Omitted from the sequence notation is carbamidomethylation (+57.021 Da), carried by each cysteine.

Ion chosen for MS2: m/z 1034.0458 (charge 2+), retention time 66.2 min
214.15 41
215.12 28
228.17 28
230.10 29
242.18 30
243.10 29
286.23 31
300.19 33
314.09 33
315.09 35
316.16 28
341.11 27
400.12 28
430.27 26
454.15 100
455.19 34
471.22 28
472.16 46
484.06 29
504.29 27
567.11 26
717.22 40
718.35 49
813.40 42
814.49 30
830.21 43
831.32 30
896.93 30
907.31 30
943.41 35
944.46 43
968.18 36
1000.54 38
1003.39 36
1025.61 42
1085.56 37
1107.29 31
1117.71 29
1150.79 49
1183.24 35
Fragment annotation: y4 430.27 | y7 717.22 | y8 830.21 | y9 943.41 | y9²⁺ 472.16 | b2 242.18 | b4 471.22 | y2-H2O 228.17 | b4-NH3 454.15 | b5-NH3 567.11 | a2 214.15 | b4-NH3 13C 455.19 | y8 13C 831.32
Top candidate: QINDLEFTYIIATDLAAR
Probability: 0.90
Other candidates: nothing close
Mods: none
Molecular formula: C93H147N23O30
Calculated mass: 2066.0684 Da
Species: Bacillus subtilis
Precursor neutral mass: 2066.077 Da

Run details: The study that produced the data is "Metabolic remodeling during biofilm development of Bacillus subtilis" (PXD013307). Material from Bacillus subtilis subsp. subtilis NCIB 3610 = ATCC 6051 = DSM 10 was analysed. Experimental condition: strain: NCIB 3610; material: pellicle biofilm cells; time: 28 h. Cleavage enzyme: trypsin. The fragments were produced by HCD. Low-resolution MS/MS; allow 0.5 m/z on fragment masses.